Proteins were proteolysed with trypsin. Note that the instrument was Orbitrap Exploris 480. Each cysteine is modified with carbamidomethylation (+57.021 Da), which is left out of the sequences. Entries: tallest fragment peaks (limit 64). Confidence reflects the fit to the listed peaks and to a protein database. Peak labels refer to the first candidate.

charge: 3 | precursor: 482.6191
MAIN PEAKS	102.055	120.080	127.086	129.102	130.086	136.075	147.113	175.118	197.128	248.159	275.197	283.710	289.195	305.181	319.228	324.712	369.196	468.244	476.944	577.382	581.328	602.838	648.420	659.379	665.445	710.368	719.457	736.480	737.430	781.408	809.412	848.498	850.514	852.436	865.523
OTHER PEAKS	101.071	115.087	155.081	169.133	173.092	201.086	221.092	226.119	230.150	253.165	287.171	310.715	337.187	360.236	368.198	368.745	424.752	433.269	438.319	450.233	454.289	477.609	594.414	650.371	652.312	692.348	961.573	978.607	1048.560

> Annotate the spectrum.
147.113 y1
248.159 y2
305.181 y3
468.244 y4
581.328 y5
710.368 y6
781.408 y7
852.436 y8
1048.560 y10
602.838 y11++
659.379 y12++
594.414 b5
665.445 b6
736.480 b7
368.745 b7++
865.523 b8
433.269 b8++
978.607 b9
650.371 b12++
129.102 y1-H2O
130.086 y1-NH3
230.150 y2-H2O
287.171 y3-H2O
450.233 y4-H2O
577.382 b5-NH3
289.195 b5-NH3++
648.420 b6-NH3
324.712 b6-NH3++
719.457 b7-NH3
360.236 b7-NH3++
848.498 b8-NH3
424.752 b8-NH3++
961.573 b9-NH3
476.944 precursor-NH3+++
169.133 int. PV-CO
173.092 int. AE-CO
197.128 int. PV
201.086 int. AE
221.092 int. YG
102.055 imm. E
136.075 imm. Y

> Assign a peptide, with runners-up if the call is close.
KLRPVAAEIYGTK (confidence 99%)

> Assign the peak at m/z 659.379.
The peak at m/z 659.379 is assigned to y12++, which represents the last 12 residues (LRPVAAEIYGTK), charge 2+.